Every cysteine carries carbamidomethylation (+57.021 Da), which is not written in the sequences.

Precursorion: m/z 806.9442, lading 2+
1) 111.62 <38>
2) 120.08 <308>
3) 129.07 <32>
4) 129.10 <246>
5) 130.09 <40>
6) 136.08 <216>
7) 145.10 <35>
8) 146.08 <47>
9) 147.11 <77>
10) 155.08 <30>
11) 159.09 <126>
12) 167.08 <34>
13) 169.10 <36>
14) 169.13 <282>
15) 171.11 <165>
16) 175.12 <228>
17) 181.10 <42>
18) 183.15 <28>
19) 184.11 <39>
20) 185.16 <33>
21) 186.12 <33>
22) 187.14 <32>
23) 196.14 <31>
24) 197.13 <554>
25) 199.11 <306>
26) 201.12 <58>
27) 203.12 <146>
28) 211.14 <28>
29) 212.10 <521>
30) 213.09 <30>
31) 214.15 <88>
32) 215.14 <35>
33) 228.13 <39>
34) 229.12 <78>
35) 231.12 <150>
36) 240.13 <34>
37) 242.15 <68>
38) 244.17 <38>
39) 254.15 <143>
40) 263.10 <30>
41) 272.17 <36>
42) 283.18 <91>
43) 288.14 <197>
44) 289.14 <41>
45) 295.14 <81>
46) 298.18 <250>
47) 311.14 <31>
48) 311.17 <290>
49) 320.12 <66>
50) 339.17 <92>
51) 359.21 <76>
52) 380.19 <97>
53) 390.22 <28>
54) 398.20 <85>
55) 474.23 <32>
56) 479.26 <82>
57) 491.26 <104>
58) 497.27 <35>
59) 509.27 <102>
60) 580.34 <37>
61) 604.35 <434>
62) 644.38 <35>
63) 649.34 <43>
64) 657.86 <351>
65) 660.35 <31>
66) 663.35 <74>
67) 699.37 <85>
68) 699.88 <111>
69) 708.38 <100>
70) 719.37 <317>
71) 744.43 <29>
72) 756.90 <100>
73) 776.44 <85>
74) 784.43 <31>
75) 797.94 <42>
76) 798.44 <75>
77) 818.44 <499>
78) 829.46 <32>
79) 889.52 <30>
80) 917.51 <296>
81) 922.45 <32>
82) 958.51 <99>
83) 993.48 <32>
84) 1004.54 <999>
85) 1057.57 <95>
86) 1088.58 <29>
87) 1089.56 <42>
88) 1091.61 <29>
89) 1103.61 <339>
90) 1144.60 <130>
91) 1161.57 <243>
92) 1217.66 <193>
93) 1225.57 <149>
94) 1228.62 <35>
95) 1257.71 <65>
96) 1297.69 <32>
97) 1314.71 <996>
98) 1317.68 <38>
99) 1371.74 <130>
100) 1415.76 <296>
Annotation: 175.12 y(1); 644.38 y(5); 829.46 y(7); 958.51 y(8); 1057.57 y(9); 1144.60 y(10); 1257.71 y(11); 1371.74 y(12); 242.15 b(2); 784.43 b(7); 339.17 b(3)-NH3; 214.15 a(2); 797.94 precursor-H2O^2; 798.44 precursor-NH3^2; 159.09 imm W
Shortlist:
1. QINLSVENAWGILR (65%)
Neutral mass: 1611.874 Da

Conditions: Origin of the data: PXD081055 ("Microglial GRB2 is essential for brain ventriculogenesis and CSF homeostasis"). Sampled organism(s): Mus musculus. The sample: material: whole brain; genotype: wild type (Grb2 fl/fl control). Proteins were digested with trypsin. Instrument used: Q Exactive Plus. Fragmentation used: HCD.